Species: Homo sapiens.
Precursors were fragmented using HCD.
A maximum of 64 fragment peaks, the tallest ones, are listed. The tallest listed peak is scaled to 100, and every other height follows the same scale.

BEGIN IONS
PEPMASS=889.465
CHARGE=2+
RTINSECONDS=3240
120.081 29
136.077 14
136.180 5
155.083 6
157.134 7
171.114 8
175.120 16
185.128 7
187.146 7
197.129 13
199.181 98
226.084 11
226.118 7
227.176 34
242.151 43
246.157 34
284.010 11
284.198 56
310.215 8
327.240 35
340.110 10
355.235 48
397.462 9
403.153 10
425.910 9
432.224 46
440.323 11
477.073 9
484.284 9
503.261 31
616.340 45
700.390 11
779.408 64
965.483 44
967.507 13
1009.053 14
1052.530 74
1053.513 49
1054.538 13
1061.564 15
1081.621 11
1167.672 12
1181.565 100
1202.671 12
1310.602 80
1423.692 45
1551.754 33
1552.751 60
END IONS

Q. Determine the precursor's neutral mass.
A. Subtract 1.00728 from the m/z and multiply the result by 2: 1776.915 Da.

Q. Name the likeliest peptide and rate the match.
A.
1) LIGALEESWYLAGEAR	0.99

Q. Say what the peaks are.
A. imm(Y) 136.077; int. AL-28 157.134; int. IG 171.114; y1 175.120; int. AL 185.128; a2 199.181; b2 227.176; int. IGA 242.151; y2 246.157; b3 284.198; a4 327.240; b4 355.235; y4 432.224; y5 503.261; y6 616.340; y7 779.408; y8 965.483; y9 1052.530; y10 1181.565; y11 1310.602; y12 1423.692; y14 1551.754; y14 isotope 1552.751